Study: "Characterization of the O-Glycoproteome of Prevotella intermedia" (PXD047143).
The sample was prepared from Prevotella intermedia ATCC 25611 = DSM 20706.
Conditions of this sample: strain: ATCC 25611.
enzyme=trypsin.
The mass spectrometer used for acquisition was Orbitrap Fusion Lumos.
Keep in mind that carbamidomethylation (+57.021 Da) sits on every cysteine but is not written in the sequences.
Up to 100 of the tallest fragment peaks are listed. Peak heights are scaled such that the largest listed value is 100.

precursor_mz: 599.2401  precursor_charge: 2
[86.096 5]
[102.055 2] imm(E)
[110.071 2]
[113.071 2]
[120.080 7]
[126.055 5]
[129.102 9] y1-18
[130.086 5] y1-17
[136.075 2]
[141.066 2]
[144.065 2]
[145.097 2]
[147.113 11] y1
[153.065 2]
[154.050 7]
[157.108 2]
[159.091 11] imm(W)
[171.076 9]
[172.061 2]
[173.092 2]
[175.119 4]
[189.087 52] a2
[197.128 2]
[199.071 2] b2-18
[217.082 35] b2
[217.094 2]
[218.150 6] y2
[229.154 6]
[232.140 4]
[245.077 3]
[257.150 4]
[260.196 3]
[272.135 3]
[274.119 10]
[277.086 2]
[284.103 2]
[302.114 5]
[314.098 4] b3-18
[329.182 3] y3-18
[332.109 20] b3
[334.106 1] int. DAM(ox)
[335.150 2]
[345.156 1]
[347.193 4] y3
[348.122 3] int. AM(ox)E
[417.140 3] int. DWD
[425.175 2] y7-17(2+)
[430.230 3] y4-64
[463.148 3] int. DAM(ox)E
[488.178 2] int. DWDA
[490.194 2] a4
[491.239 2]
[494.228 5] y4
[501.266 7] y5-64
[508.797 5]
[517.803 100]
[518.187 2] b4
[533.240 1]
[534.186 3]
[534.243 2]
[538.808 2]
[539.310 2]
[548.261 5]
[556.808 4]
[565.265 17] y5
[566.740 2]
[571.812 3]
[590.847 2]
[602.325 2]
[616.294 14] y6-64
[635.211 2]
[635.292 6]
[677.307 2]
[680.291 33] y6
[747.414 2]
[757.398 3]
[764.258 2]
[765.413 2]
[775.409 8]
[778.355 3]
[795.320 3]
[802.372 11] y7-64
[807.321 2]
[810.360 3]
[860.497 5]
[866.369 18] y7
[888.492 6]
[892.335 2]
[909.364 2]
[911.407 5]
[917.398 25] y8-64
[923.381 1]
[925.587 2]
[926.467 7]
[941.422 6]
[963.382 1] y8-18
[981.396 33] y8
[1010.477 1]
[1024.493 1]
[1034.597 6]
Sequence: SEDWDAM(ox)EAK (99%)
Formula: C49H72N12O21S; Precursor error: +0.1 ppm; Bonds covered: 8 of 9; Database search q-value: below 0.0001; Order taken from the database: S1-E2